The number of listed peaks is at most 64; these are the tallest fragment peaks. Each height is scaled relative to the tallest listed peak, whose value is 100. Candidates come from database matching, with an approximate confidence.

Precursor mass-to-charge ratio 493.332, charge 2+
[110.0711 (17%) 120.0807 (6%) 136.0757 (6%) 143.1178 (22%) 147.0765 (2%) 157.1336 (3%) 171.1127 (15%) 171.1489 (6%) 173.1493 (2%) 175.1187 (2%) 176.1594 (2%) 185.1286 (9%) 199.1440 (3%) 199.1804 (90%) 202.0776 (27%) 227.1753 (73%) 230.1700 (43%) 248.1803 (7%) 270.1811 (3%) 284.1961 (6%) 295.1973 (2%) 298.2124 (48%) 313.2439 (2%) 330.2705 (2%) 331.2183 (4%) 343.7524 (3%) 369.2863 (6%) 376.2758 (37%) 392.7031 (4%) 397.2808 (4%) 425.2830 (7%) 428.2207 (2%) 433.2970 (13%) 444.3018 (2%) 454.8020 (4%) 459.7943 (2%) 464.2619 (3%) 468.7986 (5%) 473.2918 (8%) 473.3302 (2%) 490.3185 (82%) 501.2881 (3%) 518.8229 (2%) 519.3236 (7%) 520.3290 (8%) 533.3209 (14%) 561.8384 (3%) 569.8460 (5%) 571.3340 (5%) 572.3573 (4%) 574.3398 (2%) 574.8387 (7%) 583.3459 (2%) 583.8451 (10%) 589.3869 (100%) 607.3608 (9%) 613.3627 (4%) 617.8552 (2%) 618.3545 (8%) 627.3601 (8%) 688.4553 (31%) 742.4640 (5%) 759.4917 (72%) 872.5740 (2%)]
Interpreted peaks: 376.2758 (y1); 490.3185 (y2); 589.3869 (y3); 688.4553 (y4); 759.4917 (y5); 872.5740 (y6); 227.1753 (b2); 298.2124 (b3); 397.2808 (b4); 473.2918 (y2-NH3); 572.3573 (y3-NH3); 742.4640 (y5-NH3); 199.1804 (a2); 369.2863 (a4); 143.1178 (internal AV-CO); 157.1336 (internal IA-CO); 171.1127 (internal AV); 171.1489 (internal VV-CO); 185.1286 (internal IA); 199.1440 (internal VV); 270.1811 (internal AVV); 284.1961 (internal IAV); 230.1700 (whole tag)
Possible sequences:
1. IIAVVNK[+229.1629] 99%
Modified residues: a TMT 6/10/11-plex tag on K7; Chemical formula: C43[13C]4H85N10[15N]O11; Calculated mass: 984.6535 Da; Intensity explained: 75%; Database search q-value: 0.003

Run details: The biological material was derived from Chryseobacterium sp. P567. Sample details: strain: WX1; material: cells; time: 24 h; medium: doxycycline degradation medium. The digest was prepared with trypsin. Mass spectrometer Orbitrap Exploris 480, fragmentation HCD.